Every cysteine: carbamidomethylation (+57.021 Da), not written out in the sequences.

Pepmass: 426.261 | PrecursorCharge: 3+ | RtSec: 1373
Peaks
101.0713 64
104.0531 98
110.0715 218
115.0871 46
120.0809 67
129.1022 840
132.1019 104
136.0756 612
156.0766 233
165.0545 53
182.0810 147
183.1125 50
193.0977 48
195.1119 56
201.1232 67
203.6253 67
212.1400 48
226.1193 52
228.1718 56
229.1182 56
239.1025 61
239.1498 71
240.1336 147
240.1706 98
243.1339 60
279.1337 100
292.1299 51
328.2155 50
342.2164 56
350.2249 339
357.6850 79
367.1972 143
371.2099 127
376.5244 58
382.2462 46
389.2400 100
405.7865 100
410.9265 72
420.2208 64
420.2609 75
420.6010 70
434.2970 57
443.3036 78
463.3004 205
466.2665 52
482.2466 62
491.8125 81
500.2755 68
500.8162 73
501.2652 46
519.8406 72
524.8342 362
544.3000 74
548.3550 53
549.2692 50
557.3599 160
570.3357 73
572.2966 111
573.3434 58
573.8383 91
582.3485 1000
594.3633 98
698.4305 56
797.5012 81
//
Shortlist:
1. LDGRKIKVKGY (prob. 99%)
Modifications: none
Calculated mass: 1275.7663 Da
Share of listed intensity explained: 43%
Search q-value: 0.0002
Taxon: Homo sapiens
Assignments:
136.0756 → imm. Y
182.0810 → y1
201.1232 → a2
229.1182 → b2
239.1025 → y2
342.2164 → b6++
350.2249 → y9+++
367.1972 → y3
420.2609 → parent-H2O+++
466.2665 → y4
519.8406 → b9++
524.8342 → y9++
548.3550 → b10++
570.3357 → b5
573.3434 → y10-H2O++
573.8383 → y10-NH3++
582.3485 → y10++
594.3633 → y5

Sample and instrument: The sample was prepared from Homo sapiens. Conditions of this sample: material: prefrontal cortex, sarkosyl-insoluble filament extract; clinical group: FTLD-TDP type C; extract: sarkosyl-insoluble, chymotrypsin digest; fraction: 2. The digestion used chymotrypsin. Spectra from Q Exactive Plus, fragmentation method HCD.